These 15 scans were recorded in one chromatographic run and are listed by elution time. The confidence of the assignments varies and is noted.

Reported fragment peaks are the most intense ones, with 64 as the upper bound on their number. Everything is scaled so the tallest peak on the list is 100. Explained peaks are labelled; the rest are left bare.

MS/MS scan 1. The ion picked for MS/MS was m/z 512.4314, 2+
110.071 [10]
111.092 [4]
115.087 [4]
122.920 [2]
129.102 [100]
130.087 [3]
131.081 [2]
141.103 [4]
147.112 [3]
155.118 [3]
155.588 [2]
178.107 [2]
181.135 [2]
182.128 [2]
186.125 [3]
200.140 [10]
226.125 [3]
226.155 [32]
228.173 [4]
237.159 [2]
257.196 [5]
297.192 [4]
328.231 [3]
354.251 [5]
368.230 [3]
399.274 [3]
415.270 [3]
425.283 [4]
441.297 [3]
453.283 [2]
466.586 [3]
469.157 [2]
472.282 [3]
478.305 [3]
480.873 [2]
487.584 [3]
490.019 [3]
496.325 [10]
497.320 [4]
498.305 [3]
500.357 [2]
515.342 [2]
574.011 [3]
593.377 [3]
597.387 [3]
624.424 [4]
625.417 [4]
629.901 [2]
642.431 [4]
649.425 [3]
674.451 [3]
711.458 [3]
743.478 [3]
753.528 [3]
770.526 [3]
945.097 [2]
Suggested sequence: unassigned

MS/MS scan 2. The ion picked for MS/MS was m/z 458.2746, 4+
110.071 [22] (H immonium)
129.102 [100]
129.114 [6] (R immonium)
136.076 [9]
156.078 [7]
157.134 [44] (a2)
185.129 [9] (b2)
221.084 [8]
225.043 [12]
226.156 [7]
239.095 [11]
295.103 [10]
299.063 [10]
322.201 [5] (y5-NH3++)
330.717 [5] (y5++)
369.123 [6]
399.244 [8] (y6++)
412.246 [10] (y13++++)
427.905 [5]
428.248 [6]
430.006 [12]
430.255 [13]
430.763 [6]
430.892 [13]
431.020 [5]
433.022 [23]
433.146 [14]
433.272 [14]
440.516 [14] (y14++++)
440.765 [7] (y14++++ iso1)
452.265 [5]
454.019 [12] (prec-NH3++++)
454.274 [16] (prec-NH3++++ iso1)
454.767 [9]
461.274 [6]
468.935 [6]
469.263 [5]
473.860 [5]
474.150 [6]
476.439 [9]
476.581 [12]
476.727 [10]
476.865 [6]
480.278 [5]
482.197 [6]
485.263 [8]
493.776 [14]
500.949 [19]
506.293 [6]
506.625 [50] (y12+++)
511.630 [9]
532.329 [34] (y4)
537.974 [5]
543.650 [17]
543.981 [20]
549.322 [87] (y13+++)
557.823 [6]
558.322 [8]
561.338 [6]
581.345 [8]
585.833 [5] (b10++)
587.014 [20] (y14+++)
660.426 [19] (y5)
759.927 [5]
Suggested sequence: ALKHRQGKNHKMRII (prob. 90%)
Chemical formula: C79H140N30O18S | Intensity explained: 42% | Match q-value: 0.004

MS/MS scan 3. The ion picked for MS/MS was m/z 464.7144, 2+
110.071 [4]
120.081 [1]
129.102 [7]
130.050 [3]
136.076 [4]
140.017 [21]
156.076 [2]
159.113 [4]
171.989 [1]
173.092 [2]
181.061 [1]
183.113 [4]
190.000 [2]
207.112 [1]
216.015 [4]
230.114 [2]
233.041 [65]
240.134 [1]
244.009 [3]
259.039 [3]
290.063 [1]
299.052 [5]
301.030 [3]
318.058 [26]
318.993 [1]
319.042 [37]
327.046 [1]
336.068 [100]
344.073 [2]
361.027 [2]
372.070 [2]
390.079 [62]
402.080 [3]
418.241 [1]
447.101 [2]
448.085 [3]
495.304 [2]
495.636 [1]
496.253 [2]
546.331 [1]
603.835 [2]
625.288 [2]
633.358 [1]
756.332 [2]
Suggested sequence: none found

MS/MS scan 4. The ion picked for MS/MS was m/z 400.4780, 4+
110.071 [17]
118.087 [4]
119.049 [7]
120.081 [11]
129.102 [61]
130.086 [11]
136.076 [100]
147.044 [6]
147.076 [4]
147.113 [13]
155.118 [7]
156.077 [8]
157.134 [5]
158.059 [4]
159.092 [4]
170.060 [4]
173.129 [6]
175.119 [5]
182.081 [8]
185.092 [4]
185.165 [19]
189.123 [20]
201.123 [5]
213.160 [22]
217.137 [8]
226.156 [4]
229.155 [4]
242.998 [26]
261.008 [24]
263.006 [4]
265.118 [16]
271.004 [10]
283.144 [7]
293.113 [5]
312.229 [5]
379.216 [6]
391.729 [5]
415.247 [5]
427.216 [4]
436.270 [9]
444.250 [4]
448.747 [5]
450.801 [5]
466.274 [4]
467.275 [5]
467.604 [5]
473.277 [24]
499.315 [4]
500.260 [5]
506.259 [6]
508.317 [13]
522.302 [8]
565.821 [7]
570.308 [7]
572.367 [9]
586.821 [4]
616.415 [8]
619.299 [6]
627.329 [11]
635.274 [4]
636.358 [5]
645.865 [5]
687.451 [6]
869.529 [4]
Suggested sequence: unassigned

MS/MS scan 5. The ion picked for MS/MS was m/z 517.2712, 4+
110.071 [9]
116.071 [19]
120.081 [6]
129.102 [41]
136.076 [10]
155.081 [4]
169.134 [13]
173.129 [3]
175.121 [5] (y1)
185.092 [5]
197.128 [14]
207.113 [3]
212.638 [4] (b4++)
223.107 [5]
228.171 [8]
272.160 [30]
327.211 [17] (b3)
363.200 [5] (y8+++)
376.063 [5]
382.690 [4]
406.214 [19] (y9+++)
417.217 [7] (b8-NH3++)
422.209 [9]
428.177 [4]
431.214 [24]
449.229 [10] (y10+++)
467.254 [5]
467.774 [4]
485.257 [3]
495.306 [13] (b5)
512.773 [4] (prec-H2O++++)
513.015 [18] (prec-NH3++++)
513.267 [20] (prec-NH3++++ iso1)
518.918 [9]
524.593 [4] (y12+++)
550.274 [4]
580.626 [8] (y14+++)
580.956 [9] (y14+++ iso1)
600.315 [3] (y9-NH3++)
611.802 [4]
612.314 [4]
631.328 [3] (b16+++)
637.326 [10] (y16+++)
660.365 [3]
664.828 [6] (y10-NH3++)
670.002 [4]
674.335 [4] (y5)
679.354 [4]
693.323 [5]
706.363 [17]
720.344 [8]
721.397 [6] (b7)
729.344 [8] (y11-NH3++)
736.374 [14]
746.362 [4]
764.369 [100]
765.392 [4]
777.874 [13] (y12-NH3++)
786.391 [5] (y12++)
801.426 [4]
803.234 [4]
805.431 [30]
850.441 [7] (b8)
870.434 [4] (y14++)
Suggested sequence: RGIPAPEEERTRQGWQR (prob. 95%)
Chemical formula: C87H140N32O27 | Intensity explained: 32% | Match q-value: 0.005

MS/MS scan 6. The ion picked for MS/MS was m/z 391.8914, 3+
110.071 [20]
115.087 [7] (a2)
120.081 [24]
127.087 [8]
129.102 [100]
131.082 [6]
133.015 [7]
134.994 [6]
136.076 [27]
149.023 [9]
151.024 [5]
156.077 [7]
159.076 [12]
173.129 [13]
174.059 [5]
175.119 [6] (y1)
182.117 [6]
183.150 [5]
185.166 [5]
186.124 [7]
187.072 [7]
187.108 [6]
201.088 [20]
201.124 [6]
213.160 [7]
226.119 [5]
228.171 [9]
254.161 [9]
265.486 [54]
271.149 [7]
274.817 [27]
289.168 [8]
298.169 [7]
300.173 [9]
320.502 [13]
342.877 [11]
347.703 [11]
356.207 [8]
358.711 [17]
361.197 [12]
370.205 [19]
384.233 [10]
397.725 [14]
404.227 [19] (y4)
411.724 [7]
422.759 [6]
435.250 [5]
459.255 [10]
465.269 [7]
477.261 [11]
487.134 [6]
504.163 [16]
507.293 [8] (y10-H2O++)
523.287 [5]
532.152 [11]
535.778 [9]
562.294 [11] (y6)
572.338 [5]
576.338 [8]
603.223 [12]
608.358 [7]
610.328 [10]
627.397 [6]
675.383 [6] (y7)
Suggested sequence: AADKLLSAGATR (prob. 65%)

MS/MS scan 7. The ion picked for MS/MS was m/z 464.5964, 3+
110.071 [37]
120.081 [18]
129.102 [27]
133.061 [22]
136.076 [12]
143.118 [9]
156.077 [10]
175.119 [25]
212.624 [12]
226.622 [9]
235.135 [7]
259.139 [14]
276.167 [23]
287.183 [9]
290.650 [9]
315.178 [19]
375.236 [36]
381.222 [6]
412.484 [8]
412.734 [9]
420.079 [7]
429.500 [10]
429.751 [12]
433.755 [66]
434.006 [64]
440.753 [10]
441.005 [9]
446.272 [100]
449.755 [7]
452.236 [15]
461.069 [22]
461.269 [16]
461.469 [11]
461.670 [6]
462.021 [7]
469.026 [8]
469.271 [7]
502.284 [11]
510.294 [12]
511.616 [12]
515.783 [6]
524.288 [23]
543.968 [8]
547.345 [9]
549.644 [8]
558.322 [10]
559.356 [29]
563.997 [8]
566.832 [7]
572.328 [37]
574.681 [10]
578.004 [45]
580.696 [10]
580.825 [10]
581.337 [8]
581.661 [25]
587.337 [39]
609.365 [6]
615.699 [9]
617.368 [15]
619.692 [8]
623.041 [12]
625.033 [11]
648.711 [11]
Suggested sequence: unidentified

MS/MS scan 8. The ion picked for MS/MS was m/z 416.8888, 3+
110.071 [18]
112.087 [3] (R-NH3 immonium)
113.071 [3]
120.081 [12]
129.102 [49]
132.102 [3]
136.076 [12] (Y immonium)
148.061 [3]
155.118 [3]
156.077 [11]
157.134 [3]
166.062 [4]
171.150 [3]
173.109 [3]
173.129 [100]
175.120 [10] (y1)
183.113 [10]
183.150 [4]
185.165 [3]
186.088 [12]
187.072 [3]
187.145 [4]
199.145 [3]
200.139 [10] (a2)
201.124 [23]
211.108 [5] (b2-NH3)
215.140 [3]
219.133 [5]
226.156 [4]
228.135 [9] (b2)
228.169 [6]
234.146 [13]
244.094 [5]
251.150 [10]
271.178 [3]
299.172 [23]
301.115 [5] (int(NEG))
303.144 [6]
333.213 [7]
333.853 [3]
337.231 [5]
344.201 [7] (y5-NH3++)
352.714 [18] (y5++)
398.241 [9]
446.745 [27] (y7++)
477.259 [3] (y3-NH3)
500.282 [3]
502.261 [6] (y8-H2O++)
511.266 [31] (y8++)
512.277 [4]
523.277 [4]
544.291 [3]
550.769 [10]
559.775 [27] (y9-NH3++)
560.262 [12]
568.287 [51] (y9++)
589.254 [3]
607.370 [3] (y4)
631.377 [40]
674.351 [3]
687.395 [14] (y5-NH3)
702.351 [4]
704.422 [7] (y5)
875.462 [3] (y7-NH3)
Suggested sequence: LNEGMPIYRR (prob. 98%)
Chemical formula: C54H89N17O15S | Intensity explained: 35% | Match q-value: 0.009

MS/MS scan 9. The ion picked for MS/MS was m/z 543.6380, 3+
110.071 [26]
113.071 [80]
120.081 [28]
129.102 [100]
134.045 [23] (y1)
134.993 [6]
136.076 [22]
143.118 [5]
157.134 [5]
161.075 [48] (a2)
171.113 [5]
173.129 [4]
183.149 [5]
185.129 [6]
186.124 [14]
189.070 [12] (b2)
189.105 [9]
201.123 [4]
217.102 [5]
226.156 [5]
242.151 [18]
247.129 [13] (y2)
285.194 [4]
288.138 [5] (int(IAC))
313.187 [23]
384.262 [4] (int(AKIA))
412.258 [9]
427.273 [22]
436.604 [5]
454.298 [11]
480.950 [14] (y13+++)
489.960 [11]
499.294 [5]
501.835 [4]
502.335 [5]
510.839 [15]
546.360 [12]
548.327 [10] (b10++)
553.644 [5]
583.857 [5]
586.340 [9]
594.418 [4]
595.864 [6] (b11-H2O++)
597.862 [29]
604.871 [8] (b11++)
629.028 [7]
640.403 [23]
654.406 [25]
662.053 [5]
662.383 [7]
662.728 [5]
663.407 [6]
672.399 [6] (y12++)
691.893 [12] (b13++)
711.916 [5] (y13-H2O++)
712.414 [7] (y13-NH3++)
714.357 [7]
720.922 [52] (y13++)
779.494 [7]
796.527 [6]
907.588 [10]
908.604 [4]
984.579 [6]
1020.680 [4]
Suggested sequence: GMPKRIVNAKIACLD (prob. 90%)
Chemical formula: C70H125N21O19S2 | Intensity explained: 26% | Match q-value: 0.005

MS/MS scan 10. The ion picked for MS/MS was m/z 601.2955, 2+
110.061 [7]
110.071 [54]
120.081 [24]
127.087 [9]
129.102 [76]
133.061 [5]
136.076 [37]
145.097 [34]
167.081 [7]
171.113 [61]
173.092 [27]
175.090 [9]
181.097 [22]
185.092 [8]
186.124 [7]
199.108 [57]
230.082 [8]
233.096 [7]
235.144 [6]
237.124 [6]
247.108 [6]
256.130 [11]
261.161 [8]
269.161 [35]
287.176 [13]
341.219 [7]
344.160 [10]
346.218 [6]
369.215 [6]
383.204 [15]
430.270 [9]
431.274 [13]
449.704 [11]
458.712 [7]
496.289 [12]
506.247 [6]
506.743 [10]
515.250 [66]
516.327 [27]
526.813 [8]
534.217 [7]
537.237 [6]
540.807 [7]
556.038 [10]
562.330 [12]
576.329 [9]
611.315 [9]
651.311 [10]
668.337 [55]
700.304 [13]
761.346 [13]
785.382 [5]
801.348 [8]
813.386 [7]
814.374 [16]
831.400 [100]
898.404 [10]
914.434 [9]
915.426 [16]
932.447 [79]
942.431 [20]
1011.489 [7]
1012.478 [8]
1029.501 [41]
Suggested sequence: unassigned

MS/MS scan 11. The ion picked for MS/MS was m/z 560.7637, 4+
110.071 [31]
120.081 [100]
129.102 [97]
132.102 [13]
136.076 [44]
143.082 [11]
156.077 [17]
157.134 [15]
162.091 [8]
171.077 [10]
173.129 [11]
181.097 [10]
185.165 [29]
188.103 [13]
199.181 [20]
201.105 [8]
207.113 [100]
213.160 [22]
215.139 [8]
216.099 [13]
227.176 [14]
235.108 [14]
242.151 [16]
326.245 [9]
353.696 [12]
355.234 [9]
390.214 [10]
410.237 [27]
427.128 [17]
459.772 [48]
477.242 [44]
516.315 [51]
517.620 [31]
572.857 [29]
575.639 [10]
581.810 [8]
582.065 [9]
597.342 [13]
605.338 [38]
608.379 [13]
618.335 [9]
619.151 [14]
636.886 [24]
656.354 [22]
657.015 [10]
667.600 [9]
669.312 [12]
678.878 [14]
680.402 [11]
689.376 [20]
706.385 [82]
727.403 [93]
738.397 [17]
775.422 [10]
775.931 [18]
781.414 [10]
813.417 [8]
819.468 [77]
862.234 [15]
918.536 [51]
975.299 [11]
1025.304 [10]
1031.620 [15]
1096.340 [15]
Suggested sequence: unknown

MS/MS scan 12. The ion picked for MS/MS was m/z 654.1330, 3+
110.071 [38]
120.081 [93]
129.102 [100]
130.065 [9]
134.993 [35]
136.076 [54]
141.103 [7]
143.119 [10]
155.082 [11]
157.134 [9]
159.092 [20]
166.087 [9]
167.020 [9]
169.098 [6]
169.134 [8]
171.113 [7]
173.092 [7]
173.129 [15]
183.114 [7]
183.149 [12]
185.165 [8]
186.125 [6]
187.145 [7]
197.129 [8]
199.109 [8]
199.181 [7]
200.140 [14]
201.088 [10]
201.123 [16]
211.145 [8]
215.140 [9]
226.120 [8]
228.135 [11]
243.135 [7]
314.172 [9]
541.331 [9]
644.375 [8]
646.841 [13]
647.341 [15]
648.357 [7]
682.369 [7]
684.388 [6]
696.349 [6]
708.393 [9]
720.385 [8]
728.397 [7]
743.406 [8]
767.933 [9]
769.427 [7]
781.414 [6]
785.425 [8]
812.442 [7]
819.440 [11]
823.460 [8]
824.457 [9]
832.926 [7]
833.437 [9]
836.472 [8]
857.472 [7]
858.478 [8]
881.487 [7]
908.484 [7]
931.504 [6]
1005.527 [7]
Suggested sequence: unassigned

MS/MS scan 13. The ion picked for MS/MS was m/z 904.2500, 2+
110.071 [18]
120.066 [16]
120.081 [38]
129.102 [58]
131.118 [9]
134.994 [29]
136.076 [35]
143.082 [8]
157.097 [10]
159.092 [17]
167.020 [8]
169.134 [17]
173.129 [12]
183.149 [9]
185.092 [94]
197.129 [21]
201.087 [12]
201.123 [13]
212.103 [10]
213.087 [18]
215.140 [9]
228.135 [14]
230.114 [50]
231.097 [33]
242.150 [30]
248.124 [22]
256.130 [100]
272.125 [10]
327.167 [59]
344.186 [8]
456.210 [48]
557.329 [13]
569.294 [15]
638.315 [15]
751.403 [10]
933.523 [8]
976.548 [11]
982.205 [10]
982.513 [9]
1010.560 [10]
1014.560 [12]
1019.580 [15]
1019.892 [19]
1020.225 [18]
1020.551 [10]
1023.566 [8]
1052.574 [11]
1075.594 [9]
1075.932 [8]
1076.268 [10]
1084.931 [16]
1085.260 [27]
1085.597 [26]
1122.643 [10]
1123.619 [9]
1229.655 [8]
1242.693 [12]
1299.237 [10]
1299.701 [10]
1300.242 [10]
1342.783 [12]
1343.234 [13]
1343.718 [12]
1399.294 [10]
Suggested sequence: no reliable match

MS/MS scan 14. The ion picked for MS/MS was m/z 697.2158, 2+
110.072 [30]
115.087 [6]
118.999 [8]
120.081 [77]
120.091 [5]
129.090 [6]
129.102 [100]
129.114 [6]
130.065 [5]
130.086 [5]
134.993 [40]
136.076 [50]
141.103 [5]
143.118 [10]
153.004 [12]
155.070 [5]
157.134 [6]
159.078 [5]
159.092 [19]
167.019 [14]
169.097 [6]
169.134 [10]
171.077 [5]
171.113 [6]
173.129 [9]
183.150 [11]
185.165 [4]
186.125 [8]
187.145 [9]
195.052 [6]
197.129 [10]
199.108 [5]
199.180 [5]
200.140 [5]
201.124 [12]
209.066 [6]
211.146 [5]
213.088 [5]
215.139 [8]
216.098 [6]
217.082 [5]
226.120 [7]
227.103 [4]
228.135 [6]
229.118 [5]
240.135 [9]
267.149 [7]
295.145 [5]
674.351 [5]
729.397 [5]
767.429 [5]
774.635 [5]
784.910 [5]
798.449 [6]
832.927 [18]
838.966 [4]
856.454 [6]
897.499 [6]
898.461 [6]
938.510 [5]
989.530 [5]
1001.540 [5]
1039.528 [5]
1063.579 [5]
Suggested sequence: no reliable match

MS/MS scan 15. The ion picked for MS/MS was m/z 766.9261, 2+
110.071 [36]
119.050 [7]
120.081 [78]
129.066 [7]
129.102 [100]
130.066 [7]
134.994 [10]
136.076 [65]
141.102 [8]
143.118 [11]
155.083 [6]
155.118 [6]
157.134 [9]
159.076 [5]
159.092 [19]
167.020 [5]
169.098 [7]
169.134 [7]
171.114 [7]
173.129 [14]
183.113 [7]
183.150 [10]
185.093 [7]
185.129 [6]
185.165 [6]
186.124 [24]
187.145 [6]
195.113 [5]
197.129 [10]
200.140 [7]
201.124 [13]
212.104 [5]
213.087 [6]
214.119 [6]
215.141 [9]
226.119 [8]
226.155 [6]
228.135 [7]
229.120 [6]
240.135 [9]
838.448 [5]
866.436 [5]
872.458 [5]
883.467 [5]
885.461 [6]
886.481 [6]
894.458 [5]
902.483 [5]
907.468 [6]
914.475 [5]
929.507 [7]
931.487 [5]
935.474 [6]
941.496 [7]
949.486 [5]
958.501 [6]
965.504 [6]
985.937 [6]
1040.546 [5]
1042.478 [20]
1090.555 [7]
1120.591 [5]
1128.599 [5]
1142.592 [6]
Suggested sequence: unassigned

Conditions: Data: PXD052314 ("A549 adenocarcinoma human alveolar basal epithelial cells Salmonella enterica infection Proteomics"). The study's record names Escherichia coli and Homo sapiens. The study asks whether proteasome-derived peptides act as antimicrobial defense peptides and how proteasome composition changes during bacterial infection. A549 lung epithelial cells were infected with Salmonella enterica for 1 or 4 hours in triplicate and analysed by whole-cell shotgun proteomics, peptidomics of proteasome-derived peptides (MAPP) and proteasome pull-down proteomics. Recorded for this sample: strain: A549; material: cells. Data were acquired on peptides that had not been treated with a protease. For these measurements the instrument was Orbitrap Exploris 480 and fragmentation was done by HCD.